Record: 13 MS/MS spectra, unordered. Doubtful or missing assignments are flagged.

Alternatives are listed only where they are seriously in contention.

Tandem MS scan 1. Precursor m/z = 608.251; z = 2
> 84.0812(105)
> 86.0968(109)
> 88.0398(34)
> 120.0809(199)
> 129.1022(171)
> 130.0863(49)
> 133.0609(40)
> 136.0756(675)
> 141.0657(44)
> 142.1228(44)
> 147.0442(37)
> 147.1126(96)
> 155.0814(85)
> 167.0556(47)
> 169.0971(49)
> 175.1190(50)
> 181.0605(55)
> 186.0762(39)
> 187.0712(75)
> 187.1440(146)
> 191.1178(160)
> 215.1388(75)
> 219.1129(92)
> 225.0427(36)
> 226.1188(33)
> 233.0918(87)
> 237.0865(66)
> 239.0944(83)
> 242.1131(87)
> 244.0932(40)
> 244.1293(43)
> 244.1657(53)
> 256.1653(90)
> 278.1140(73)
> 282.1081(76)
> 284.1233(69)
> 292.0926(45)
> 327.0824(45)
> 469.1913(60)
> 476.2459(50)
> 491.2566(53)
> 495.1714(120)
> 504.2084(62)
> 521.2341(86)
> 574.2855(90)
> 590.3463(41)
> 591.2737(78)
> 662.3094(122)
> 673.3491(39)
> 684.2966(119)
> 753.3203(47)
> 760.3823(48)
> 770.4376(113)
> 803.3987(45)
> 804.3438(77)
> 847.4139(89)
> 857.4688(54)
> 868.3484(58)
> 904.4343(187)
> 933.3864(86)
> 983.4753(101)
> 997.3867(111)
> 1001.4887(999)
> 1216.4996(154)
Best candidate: FAEDDM(ox)GSATR - likely
Fragment ions:
88.0398 → immonium D
120.0809 → immonium F
175.1190 → y(1)
191.1178 → a(2)
219.1129 → b(2)
491.2566 → y(5)
753.3203 → y(7)
804.3438 → y(8)-CH4SO
868.3484 → y(8)
933.3864 → y(9)-CH4SO
997.3867 → y(9)

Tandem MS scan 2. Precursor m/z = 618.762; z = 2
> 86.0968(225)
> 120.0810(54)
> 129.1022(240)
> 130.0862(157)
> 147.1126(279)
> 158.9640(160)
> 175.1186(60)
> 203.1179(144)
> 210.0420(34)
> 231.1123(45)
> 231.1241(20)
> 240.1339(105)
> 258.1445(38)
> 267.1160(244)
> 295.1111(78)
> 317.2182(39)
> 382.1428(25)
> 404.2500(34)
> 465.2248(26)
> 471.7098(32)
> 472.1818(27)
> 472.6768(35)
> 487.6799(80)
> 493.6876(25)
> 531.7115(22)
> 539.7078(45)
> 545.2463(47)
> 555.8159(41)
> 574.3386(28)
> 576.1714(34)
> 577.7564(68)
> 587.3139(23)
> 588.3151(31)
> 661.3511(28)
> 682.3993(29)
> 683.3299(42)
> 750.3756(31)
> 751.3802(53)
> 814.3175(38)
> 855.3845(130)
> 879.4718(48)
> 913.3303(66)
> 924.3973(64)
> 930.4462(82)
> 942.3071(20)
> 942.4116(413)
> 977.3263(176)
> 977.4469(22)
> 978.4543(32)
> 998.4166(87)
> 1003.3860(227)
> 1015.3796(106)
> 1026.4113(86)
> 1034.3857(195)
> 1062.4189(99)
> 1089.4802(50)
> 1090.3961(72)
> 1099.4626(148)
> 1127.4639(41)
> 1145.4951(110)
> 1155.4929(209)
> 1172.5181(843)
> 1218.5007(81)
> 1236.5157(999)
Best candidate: M(ox)FSGDEQSGIK with a sodium ion in place of a proton (+21.982 Da) (unlocalised) - probable
Fragment ions:
86.0968 → immonium L/I
120.0810 → immonium F
129.1022 → y(1)-H2O
130.0862 → y(1)-NH3
147.1126 → y(1)
231.1123 → b(2)-CH4SO
258.1445 → y(5)-NH3^2+
267.1160 → a(2)
295.1111 → b(2)
317.2182 → y(3)
382.1428 → b(3)
404.2500 → y(4)
471.7098 → y(9)^2+
545.2463 → y(10)^2+
576.1714 → b(5)
661.3511 → y(6)
855.3845 → y(8)
913.3303 → b(9)-CH4SO
924.3973 → y(9)-H2O
942.4116 → y(9)
977.3263 → b(9)
1026.4113 → b(10)-CH4SO
1089.4802 → y(10)
1236.5157 → parent

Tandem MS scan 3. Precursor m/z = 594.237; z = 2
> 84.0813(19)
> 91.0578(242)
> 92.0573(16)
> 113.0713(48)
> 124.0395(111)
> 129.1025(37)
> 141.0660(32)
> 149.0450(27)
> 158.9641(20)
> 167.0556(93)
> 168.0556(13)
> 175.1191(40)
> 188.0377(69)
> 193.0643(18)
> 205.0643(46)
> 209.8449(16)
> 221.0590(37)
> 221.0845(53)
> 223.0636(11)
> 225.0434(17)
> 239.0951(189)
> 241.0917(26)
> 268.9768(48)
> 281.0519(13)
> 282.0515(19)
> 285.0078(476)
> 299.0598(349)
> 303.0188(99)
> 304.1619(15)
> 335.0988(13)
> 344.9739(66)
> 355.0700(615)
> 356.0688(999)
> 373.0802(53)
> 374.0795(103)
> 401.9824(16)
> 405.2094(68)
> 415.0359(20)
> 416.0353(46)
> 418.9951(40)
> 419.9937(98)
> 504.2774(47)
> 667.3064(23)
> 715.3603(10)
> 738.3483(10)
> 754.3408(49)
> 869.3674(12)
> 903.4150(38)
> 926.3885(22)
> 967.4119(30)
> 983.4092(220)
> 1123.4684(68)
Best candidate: GM(ox)GGDSM(diox)VTER - possible
Fragment ions:
141.0660 → b(2)-CH4SO
175.1191 → y(1)
205.0643 → b(2)
304.1619 → y(2)
405.2094 → y(3)
504.2774 → y(4)
667.3064 → y(5)
754.3408 → y(6)
869.3674 → y(7)
926.3885 → y(8)
983.4092 → y(9)

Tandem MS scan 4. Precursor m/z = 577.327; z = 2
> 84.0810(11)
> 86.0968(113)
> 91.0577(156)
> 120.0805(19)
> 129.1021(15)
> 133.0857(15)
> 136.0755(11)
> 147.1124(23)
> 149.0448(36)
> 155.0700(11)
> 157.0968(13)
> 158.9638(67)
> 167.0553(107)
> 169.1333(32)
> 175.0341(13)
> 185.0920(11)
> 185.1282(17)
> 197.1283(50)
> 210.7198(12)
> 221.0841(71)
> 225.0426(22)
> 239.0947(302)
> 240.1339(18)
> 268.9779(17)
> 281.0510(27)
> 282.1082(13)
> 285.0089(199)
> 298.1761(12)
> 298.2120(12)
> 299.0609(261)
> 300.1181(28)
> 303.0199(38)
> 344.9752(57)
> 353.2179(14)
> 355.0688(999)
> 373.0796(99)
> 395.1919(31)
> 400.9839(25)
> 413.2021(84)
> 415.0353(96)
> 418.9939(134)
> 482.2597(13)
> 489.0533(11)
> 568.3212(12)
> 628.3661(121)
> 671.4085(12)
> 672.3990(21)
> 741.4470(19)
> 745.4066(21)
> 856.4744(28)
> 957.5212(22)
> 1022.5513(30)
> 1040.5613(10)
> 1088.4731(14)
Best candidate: (+26)-LGTDLPAALEK - unlikely
Fragment ions:
84.0810 → immonium K-NH3
86.0968 → immonium L/I
129.1021 → y(1)-H2O
147.1124 → y(1)
169.1333 → a(2)
197.1283 → b(2)
298.1761 → b(3)
395.1919 → b(4)-H2O
413.2021 → b(4)
568.3212 → parent-H2O^2+
628.3661 → y(6)
741.4470 → y(7)
856.4744 → y(8)
957.5212 → y(9)

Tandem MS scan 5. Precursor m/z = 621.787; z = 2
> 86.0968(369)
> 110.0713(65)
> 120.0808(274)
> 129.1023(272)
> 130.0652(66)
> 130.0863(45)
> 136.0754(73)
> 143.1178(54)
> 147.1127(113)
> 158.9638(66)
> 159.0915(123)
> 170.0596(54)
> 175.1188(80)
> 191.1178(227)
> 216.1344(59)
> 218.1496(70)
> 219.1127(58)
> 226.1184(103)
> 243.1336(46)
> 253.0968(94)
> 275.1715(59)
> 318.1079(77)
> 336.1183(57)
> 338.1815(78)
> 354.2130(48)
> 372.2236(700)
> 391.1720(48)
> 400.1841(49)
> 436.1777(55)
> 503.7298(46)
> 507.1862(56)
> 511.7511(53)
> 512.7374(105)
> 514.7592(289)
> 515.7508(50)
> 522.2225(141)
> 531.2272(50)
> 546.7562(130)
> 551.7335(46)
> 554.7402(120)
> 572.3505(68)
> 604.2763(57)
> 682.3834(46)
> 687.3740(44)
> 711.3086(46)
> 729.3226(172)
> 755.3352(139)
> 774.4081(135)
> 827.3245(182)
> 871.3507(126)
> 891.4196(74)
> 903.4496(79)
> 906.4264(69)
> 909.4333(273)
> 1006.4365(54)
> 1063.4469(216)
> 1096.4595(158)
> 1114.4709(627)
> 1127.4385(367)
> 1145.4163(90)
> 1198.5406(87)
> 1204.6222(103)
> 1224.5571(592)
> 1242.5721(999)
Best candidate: AFDTGLIDPGAK with a calcium ion in place of two protons (+37.947 Da); the site is not settled - probable
Fragment ions:
86.0968 → immonium L/I
120.0808 → immonium F
129.1023 → y(1)-H2O
130.0863 → y(1)-NH3
147.1127 → y(1)
191.1178 → a(2)
218.1496 → y(2)
219.1127 → b(2)
226.1184 → int(PGA)
275.1715 → y(3)
354.2130 → y(4)-H2O
372.2236 → y(4)
503.7298 → y(10)-H2O^2+
507.1862 → y(5)-H2O
512.7374 → y(10)^2+
871.3507 → b(8)
891.4196 → y(9)-H2O
909.4333 → y(9)
1096.4595 → b(11)
1242.5721 → parent

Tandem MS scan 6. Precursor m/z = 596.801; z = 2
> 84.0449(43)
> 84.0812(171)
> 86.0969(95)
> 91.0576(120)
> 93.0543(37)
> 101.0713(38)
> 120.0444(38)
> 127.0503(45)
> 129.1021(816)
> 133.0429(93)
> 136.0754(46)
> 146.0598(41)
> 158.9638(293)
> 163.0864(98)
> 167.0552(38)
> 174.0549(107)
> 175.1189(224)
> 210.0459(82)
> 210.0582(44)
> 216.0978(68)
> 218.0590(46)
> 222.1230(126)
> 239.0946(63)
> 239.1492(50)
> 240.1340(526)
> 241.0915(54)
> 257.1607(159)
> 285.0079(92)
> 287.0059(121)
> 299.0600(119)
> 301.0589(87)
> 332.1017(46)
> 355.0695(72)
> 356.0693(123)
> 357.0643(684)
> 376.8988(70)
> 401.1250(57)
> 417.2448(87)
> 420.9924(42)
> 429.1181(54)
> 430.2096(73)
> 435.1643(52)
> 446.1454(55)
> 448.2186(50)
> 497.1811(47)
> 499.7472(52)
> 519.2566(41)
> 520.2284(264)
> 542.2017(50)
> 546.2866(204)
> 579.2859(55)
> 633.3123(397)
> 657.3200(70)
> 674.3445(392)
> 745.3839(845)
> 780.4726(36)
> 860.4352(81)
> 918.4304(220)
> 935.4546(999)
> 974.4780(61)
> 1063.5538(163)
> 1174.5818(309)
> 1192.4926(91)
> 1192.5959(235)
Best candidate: EKW(kyn)AQELER - probable
Fragment ions:
84.0449 → immonium E-H2O
84.0812 → immonium K-NH3
86.0969 → immonium L/I
101.0713 → immonium Q
175.1189 → y(1)
240.1340 → b(2)-H2O
417.2448 → y(3)
430.2096 → b(3)-H2O
448.2186 → b(3)
519.2566 → b(4)
546.2866 → y(4)
657.3200 → y(5)-NH3
674.3445 → y(5)
745.3839 → y(6)
918.4304 → y(7)-NH3
935.4546 → y(7)
1063.5538 → y(8)
1192.5959 → parent

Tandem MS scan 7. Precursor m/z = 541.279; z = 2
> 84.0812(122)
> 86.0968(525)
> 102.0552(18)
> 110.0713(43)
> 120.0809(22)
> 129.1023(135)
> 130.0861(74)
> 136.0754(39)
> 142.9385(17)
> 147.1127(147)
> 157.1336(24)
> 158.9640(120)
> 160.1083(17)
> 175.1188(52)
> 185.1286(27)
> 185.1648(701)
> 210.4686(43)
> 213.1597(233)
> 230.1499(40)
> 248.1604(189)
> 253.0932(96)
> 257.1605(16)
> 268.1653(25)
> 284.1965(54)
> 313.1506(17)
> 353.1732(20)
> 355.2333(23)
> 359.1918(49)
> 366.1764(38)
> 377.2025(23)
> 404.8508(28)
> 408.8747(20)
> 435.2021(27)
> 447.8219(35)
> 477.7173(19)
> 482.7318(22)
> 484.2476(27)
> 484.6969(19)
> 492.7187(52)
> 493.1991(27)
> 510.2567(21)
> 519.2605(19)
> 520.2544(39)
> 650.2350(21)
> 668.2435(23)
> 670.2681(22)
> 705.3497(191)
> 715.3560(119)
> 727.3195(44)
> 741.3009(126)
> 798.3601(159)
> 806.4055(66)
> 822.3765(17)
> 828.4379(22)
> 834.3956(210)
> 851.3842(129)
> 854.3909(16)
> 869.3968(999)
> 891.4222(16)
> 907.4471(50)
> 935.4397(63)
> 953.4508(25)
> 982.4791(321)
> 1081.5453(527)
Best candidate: VIAANVDETK, carrying a sodium ion in place of a proton (+21.982 Da) at an undetermined site - probable
Fragment ions:
84.0812 → immonium K-NH3
86.0968 → immonium L/I
102.0552 → immonium E
129.1023 → y(1)-H2O
130.0861 → y(1)-NH3
147.1127 → y(1)
157.1336 → int(IA-CO)
185.1286 → int(IA)
185.1648 → a(2)
213.1597 → b(2)
230.1499 → y(2)-H2O
248.1604 → y(2)
284.1965 → b(3)
355.2333 → b(4)
359.1918 → y(3)-H2O
377.2025 → y(3)
435.2021 → y(8)^2+
705.3497 → b(7)
727.3195 → y(6)
798.3601 → y(7)
806.4055 → a(8)
834.3956 → b(8)
851.3842 → y(8)-H2O
869.3968 → y(8)
907.4471 → a(9)
935.4397 → b(9)
982.4791 → y(9)
1081.5453 → parent

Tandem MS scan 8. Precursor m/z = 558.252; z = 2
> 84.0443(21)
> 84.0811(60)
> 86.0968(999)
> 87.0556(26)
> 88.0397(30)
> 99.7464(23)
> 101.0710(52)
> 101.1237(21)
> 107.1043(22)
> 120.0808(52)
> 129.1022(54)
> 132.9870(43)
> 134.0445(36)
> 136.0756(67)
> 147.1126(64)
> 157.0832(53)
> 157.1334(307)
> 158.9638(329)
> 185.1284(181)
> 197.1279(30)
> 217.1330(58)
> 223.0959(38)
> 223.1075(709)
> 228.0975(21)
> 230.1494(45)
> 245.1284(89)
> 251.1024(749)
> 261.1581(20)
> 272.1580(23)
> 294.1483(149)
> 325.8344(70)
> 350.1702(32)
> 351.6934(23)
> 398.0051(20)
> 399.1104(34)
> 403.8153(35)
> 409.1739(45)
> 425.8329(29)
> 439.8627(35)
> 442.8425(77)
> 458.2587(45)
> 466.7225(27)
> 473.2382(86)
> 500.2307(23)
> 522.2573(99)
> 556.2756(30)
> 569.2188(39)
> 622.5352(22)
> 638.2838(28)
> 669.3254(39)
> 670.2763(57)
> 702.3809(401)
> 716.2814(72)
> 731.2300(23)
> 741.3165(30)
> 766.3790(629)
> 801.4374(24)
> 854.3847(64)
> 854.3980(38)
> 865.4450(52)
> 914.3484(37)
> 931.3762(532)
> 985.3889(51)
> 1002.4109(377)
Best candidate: IASQFGLDQD and a sodium ion in place of a proton (+21.982 Da), position not fixed by the fragments - probable
Fragment ions:
84.0443 → immonium Q-NH3
86.0968 → immonium L/I
88.0397 → immonium D
101.0710 → immonium Q
120.0808 → immonium F
134.0445 → y(1)
157.1334 → a(2)
185.1284 → b(2)
272.1580 → b(3)
399.1104 → y(3)
569.2188 → y(5)
716.2814 → y(6)
854.3980 → b(8)
914.3484 → y(8)-NH3
931.3762 → y(8)
985.3889 → y(9)-NH3
1002.4109 → y(9)

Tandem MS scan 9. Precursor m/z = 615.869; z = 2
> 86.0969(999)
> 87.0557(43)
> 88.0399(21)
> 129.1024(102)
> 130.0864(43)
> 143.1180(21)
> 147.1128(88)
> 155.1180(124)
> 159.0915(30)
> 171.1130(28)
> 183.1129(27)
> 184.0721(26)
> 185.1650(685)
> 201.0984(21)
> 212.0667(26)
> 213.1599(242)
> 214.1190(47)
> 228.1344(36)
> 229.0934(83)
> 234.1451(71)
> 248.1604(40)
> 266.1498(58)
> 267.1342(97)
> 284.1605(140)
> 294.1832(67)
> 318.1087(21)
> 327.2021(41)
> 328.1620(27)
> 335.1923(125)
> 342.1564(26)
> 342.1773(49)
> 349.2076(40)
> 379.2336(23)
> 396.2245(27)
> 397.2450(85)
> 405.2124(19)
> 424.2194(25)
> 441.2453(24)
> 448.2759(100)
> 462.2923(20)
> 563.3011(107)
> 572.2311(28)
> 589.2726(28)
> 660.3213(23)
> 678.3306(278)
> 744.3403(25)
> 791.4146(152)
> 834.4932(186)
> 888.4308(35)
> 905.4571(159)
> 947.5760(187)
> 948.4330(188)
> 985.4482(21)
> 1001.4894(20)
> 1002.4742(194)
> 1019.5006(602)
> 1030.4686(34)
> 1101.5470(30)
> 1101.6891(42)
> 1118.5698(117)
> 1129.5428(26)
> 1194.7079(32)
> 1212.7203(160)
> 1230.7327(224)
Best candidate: (+26)-EKIGTITLTTK - likely
Fragment ions:
86.0969 → immonium L/I
129.1024 → y(1)-H2O
130.0864 → y(1)-NH3
147.1128 → y(1)
248.1604 → y(2)
266.1498 → b(2)-H2O
267.1342 → b(2)-NH3
284.1605 → b(2)
349.2076 → y(3)
379.2336 → b(3)-H2O
397.2450 → b(3)
462.2923 → y(4)
834.4932 → y(8)
947.5760 → y(9)
1230.7327 → parent

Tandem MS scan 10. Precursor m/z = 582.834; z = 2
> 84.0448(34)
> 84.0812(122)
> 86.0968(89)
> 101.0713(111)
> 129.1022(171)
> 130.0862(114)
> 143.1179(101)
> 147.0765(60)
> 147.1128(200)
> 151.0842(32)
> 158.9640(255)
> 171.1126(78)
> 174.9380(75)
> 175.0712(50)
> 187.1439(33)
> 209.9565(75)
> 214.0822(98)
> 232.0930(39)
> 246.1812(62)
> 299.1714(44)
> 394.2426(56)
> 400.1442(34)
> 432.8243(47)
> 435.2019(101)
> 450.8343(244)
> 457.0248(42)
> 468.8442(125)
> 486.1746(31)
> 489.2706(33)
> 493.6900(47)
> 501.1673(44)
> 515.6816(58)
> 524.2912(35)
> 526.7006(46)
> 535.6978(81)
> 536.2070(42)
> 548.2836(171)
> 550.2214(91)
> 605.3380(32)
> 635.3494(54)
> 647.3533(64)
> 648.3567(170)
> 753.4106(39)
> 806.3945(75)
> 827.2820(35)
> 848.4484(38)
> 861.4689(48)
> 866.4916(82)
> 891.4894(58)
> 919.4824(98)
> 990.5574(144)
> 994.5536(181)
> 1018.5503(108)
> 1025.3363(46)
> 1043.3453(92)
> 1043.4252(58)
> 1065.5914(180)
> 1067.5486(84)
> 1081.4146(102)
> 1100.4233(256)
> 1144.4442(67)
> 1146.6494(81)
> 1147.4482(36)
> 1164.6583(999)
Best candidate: VAQLDKEIVK, carrying a sodium ion in place of a proton (+21.982 Da) at an undetermined site - probable
Fragment ions:
84.0448 → immonium E-H2O
84.0812 → immonium K-NH3
86.0968 → immonium L/I
101.0713 → immonium Q
129.1022 → y(1)-H2O
130.0862 → y(1)-NH3
143.1179 → a(2)
147.1128 → y(1)
171.1126 → b(2)
246.1812 → y(2)
299.1714 → b(3)
394.2426 → b(4)-H2O
489.2706 → y(8)-NH3^2+
524.2912 → y(9)-H2O^2+
753.4106 → y(6)
806.3945 → b(7)
866.4916 → y(7)
891.4894 → a(8)
919.4824 → b(8)
990.5574 → a(9)
994.5536 → y(8)
1018.5503 → b(9)
1065.5914 → y(9)
1164.6583 → parent

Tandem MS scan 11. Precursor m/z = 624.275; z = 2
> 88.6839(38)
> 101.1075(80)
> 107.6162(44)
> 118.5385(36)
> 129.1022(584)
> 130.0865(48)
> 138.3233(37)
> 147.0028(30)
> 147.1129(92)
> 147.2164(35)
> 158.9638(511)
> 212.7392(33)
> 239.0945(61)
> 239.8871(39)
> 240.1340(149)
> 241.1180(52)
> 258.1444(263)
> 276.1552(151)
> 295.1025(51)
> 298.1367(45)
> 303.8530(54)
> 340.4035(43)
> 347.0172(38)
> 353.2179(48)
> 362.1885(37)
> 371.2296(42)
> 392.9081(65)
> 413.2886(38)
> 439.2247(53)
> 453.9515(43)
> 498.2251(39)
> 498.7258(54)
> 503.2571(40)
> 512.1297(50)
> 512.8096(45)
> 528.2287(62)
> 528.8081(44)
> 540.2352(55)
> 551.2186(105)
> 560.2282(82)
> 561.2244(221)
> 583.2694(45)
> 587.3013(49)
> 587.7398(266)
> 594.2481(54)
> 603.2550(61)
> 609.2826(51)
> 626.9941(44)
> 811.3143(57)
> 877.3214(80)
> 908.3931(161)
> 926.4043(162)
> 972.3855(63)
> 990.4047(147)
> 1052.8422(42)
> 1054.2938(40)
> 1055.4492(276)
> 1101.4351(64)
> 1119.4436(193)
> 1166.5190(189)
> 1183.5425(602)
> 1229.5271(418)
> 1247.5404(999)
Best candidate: KELTDTM(ox)DEK plus a sodium ion in place of a proton (+21.982 Da), site not determined - probable
Fragment ions:
101.1075 → a(1)
129.1022 → y(1)-H2O
130.0865 → y(1)-NH3
147.1129 → y(1)
240.1340 → b(2)-H2O
241.1180 → b(2)-NH3
258.1444 → b(2)
276.1552 → y(2)
353.2179 → b(3)-H2O
371.2296 → b(3)
528.2287 → y(9)-CH4SO^2+
551.2186 → b(9)^2+
560.2282 → y(9)^2+
609.2826 → b(5)
877.3214 → y(7)
908.3931 → b(8)-CH4SO
926.4043 → y(8)-CH4SO
972.3855 → b(8)
990.4047 → y(8)
1055.4492 → y(9)-CH4SO
1101.4351 → b(9)
1119.4436 → y(9)
1247.5404 → parent

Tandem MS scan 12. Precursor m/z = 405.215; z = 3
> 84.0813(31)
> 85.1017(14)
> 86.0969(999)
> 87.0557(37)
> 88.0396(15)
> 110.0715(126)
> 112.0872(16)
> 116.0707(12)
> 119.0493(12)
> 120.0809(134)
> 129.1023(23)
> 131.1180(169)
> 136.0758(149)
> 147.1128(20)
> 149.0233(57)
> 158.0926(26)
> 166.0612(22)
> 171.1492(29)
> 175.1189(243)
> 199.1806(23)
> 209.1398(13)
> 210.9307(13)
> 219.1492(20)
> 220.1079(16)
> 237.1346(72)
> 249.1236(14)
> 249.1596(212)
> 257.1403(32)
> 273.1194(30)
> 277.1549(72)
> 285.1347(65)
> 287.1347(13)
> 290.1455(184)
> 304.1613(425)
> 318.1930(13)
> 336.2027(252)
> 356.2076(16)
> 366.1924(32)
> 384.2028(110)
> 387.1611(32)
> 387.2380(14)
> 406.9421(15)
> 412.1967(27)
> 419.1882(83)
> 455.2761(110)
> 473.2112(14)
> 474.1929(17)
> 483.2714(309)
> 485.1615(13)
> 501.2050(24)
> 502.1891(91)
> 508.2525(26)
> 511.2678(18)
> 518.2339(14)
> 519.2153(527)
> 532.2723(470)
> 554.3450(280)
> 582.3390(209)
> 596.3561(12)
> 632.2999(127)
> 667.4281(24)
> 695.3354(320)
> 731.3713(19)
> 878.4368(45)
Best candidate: VVHFVLNN(deam)DR - likely / VVHFVLN(deam)NDR - unlikely
The fragments leave the site open.
Fragment ions (top candidate):
86.0969 → immonium L/I
87.0557 → immonium N
88.0396 → immonium D
110.0715 → immonium H
112.0872 → immonium R-NH3
120.0809 → immonium F
158.0926 → y(1)-NH3
171.1492 → a(2)
175.1189 → y(1)
209.1398 → int(VH-CO)
237.1346 → int(VH)
257.1403 → int(HF-CO)
273.1194 → y(2)-NH3
285.1347 → int(HF)
290.1455 → y(2)
318.1930 → b(3)-H2O
336.2027 → b(3)
384.2028 → int(VHF)
387.1611 → y(3)-H2O
455.2761 → a(4)
483.2714 → b(4)
501.2050 → y(4)-H2O
502.1891 → y(4)-NH3
508.2525 → y(8)^2+
519.2153 → y(4)
554.3450 → a(5)
582.3390 → b(5)
632.2999 → y(5)
731.3713 → y(6)
878.4368 → y(7)

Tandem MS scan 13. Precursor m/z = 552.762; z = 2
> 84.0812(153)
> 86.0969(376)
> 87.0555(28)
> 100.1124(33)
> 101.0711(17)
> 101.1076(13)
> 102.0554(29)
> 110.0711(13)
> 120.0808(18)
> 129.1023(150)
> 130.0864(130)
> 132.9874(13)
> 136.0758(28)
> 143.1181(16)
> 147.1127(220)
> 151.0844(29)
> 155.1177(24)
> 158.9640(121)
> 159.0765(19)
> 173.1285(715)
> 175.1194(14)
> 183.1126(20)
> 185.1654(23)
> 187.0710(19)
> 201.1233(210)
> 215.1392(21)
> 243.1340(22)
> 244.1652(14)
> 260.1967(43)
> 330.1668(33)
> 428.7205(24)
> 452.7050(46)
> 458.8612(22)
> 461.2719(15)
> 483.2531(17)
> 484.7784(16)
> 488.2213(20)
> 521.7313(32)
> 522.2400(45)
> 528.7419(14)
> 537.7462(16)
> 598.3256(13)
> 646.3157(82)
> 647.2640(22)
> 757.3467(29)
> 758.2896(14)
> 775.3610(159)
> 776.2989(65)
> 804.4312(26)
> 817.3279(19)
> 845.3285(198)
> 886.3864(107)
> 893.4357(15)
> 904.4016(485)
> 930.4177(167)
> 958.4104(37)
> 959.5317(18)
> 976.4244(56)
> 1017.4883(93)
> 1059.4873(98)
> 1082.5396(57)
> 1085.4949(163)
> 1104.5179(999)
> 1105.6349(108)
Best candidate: SLEEYSNLK with a sodium ion in place of a proton (+21.982 Da); the site is not settled - probable
Fragment ions:
84.0812 → immonium K-NH3
86.0969 → immonium L/I
87.0555 → immonium N
101.1076 → immonium K
102.0554 → immonium E
129.1023 → y(1)-H2O
130.0864 → y(1)-NH3
136.0758 → immonium Y
147.1127 → y(1)
173.1285 → a(2)
183.1126 → b(2)-H2O
201.1233 → b(2)
215.1392 → int(LE-CO)
243.1340 → int(LE)
260.1967 → y(2)
330.1668 → b(3)
452.7050 → y(7)^2+
461.2719 → y(4)
757.3467 → y(6)-H2O
775.3610 → y(6)
817.3279 → a(7)
845.3285 → b(7)
886.3864 → y(7)-H2O
904.4016 → y(7)
930.4177 → a(8)
958.4104 → b(8)
1017.4883 → y(8)
1104.5179 → parent

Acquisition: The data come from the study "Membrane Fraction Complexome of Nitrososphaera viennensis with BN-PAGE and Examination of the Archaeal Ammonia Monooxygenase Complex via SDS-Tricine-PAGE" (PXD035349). Organism: Nitrososphaera viennensis EN76. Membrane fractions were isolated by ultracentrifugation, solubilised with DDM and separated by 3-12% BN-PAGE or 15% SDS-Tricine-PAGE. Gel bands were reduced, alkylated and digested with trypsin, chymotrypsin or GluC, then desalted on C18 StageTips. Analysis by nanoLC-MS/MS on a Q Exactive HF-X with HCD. Protease: trypsin. Fragment peaks have been charge-reduced to 1+ wherever their charge could be determined.